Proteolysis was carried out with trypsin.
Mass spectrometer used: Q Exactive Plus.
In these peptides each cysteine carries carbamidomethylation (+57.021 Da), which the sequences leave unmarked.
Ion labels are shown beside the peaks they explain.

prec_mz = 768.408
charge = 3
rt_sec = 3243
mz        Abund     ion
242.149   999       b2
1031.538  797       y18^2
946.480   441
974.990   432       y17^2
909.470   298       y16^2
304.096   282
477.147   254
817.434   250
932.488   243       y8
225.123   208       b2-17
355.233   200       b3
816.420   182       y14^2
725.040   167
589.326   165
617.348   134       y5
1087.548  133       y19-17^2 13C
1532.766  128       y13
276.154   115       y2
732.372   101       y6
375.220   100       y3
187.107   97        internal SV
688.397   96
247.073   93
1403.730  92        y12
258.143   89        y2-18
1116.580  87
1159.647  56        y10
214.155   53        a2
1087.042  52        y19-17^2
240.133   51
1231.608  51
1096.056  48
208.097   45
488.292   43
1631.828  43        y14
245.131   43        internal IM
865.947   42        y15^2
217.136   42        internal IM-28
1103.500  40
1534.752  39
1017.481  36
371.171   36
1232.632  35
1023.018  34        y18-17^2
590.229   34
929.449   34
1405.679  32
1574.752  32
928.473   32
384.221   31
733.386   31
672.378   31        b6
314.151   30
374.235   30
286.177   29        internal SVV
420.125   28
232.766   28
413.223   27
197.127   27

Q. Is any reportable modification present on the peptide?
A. Negative.

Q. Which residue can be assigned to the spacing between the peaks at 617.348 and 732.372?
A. With a residue mass of 115.027, aspartate (D) matches the gap of 115.024.

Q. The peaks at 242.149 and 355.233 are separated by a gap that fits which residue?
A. The gap comes to 113.084. The residue that fits is leucine or isoleucine (L/I), residue mass 113.084.

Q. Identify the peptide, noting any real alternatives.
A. LQIMSVVEDEKVSIDELVEK - secure

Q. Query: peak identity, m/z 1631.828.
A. m/z 1631.828 = y14; the last 14 residues (VEDEKVSIDELVEK), charge 1+.

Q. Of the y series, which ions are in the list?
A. y2, y3, y5, y6, y8, y10, y12, y13, y14, y15, y16, y17 and y18.